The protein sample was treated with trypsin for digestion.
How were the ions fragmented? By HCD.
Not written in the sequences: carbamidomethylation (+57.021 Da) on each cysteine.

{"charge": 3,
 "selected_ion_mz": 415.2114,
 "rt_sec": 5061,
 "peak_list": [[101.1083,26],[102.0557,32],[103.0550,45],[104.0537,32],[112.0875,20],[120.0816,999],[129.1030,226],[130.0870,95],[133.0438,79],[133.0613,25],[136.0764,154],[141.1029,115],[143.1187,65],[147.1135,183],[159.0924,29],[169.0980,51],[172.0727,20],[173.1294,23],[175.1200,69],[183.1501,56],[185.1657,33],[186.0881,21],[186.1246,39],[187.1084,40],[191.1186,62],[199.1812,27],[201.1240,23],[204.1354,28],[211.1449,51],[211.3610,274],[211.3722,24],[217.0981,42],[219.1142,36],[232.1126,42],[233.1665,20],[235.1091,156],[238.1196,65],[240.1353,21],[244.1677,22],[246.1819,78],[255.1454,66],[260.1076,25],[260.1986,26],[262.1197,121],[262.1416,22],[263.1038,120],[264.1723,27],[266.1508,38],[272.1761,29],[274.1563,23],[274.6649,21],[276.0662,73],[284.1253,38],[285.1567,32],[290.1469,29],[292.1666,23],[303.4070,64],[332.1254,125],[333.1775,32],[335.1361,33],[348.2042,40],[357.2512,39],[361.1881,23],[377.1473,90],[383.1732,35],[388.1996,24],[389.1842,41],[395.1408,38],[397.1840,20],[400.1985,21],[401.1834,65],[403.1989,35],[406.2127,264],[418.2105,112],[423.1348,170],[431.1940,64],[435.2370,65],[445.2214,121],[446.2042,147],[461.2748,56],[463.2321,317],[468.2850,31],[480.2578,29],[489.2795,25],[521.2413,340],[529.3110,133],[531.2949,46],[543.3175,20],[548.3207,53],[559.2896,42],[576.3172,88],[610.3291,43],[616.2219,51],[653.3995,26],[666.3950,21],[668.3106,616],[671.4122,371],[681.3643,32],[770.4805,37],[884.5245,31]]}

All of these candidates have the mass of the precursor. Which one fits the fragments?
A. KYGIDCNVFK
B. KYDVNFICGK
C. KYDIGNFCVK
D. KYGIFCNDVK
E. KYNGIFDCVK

Option E, KYNGIFDCVK.

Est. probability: 0.99
Interpreted peaks: 120.0816 imm. F | 668.3106 y5 | 521.2413 y4 | 463.2321 b4 | 406.2127 b3 | 129.1030 y1-H2O | 147.1135 y1 | 423.1348 int FDC | 235.1091 int FD-CO | 136.0764 imm. Y | 446.2042 b4-NH3 | 445.2214 b4-H2O | 263.1038 int FD | 130.0870 y1-NH3 | 576.3172 b5 | 133.0438 imm. C(cam) | 246.1819 y2 | 276.0662 int DC | 435.2370 a4 | 548.3207 a5 | 232.1126 int CV-CO | 559.2896 b5-NH3 | 389.1842 b3-NH3 | 335.1361 int YNG | 285.1567 int NGI | 264.1723 a2 | 101.1083 a1 | 260.1076 int CV | 388.1996 b3-H2O | 274.1563 b2-H2O | 292.1666 b2 | 172.0727 int NG
Probable second peptide in the scan: VDFNVPIKEGK (3+, m/z 415.90): 204.1354 y2 | 333.1775 y3 | 461.2748 y4 | 671.4122 y6 | 770.4805 y7 | 884.5245 y8